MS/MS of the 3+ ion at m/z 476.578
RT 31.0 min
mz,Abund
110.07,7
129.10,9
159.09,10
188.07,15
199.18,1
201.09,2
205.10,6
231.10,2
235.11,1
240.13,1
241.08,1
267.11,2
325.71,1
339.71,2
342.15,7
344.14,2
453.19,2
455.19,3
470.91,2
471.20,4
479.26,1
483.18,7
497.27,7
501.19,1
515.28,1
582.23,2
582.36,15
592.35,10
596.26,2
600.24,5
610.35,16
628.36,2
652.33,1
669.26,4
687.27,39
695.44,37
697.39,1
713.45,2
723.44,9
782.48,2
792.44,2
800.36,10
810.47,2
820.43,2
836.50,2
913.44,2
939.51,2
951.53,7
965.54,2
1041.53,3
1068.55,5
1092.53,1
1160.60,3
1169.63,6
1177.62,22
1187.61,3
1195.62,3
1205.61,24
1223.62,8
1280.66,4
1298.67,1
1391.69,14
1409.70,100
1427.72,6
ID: EEKKIISEEHW (prob. 99%)
Calculated monoisotopic mass: 1426.7092 Da | Matched intensity: 44% | Cleavages seen: 10 of 10 | From protein: M-phase phosphoprotein 6 (MPHOSPH6, Q99547) | Organism: Homo sapiens | Order not shown by the fragments: none
Interpreted peaks:
110.07	imm. H
159.09	imm. W
205.10	y1
231.10	a2
241.08	b2-18
267.11	internal-EH
342.15	y2
344.14	y5^2+
453.19	y3-18
471.20	y3
479.26	b8^2+
483.18	internal-SEEH
497.27	b4-18
515.28	b4
582.23	y4-18
600.24	y4
610.35	b5-18
628.36	b5
669.26	y5-18
687.27	y5
723.44	b6-18
800.36	y6
810.47	b7-18
913.44	y7
939.51	b8-18
1041.53	y8
1068.55	b9-18
1169.63	y9
1195.62	a10
1205.61	b10-18
1223.62	b10
1280.66	y10-18
1298.67	y10
1427.72	precursor

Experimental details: The sample was obtained from Homo sapiens. Sample conditions: strain: C8166; material: T cell line cells; treatment: HIV-1 IIIB infection; extract: HLA class I-bound peptides (W6/32 immunoprecipitation). Enzyme: none (no digestion step). Mass spectrometer used: Orbitrap Fusion Lumos.